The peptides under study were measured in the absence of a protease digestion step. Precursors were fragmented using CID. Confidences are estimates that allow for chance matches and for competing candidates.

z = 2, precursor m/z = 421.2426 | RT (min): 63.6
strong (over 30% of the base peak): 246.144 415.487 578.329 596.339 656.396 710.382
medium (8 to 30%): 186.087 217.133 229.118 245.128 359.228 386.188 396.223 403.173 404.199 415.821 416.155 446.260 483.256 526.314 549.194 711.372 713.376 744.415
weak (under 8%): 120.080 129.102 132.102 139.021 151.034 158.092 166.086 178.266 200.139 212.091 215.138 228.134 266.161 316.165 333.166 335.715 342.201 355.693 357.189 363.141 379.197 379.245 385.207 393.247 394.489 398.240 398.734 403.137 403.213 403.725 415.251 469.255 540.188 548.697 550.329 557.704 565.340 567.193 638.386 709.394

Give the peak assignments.
132.102 [y(1) +I], 246.144 [y(2) +N], 359.228 [y(3) +I], 446.260 [y(4) +S], 656.396 [y(6) +PL], 186.087 [b(2) +NA], 396.223 [b(4) +PL], 483.256 [b(5) +S], 596.339 [b(6) +I], 710.382 [b(7) +N], 228.134 [y(2)-H2O], 229.118 [y(2)-NH3], 342.201 [y(3)-NH3], 638.386 [y(6)-H2O], 379.197 [b(4)-NH3], 578.329 [b(6)-H2O], 158.092 [a(2)]

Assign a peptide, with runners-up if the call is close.
  NAPLSINI (0.99)

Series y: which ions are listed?
y1, y2, y3, y4 and y6.

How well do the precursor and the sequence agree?
We calculate m/z 421.2425, so the error is +0.2 ppm.

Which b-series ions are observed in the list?
b2, b4, b5, b6 and b7.

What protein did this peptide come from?
Serine/threonine-protein phosphatase 2A regulatory subunit B'' subunit alpha (PPP2R3A, Q06190), residues 702 to 709.